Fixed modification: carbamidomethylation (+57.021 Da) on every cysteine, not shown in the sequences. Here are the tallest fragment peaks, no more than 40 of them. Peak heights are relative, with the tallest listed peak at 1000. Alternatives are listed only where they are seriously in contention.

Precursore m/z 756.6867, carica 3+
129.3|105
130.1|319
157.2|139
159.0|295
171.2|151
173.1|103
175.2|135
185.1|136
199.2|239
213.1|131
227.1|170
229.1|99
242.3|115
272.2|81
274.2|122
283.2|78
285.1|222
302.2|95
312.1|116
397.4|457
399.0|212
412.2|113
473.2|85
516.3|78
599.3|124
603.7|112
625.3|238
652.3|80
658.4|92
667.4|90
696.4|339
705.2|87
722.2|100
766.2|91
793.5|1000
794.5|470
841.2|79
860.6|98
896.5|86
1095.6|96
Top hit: SLPTPEGDTFEWDPASTYVR (confidence 0.90)
Mods: none | Calculated mass: 2267.0382 Da | Mass error: +0.0 ppm | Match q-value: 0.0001 | Protein's organism: Mycolicibacterium smegmatis | Observed mass: 2267.038 Da | Residues the ladder does not order: S1-D13, A15-Y18
Interpreted peaks:
* 793.5 = y7
* 794.5 = y7 isotope
* 397.4 = y7++
* 696.4 = y6
* 159.0 = imm(W)
* 625.3 = y5 or b6
* 157.2 = y1-H2O
* 175.2 = y1
* 274.2 = y2
* 173.1 = a2

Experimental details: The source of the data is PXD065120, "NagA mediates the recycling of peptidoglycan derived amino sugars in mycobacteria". The sample analysed here came from Mycolicibacterium smegmatis. Conditions of this sample: material: whole cells; medium: Middlebrook 7H9; time: mid-exponential phase (OD600 0.8); genotype: wild type. Digestion of the proteins employed trypsin. MS used: Orbitrap Fusion. Fragments were measured at unit resolution, so match them within 0.5 m/z.